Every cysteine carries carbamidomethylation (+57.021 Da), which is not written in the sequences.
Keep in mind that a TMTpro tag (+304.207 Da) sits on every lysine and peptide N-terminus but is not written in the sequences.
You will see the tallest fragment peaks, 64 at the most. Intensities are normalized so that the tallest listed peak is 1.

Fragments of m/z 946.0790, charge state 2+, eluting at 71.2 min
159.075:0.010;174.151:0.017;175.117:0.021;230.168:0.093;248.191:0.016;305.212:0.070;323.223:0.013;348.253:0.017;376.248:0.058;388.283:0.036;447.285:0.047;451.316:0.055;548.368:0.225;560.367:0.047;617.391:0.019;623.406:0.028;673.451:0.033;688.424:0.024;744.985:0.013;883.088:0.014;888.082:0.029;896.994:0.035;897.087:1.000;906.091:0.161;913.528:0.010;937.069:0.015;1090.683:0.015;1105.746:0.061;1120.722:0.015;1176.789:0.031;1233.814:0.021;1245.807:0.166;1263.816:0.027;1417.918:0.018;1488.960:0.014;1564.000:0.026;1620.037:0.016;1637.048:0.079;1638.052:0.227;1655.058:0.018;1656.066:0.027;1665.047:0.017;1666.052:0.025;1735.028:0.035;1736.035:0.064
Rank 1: AALLKAS[Phospho]PK
Match probability: 99%
Explained intensity: 65%; Bonds covered: 8 of 8; Observed mass: 1890.143 Da
Identified fragments: whole tag 305.212, a1 348.253, b1 376.248, b2 447.285, y1 451.316, y2 548.368, b3 560.367, y3-H3PO4 617.391, b7-H3PO4^2 623.406, b4 673.451, y4-H3PO4 688.424, precursor-H3PO4^2 897.087, precursor-H2O^2 937.069, b5 1105.746, y5-H3PO4 1120.722, b6 1176.789, y6-H3PO4 1233.814, b7-H3PO4 1245.807, y8-H3PO4 1417.918

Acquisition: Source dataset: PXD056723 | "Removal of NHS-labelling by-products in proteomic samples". Organisms in this study: Homo sapiens and Bos taurus. Recorded for this sample: strain: Expi293; material: cell line tryptic peptides; treatment: pooled quench conditions; extract: phosphopeptide enriched (Zr IMAC); pooled channels: Tris, hydroxylamine, methylamine quench. The proteins underwent trypsin digestion. Instrument: Orbitrap Ascend (fragmentation by HCD).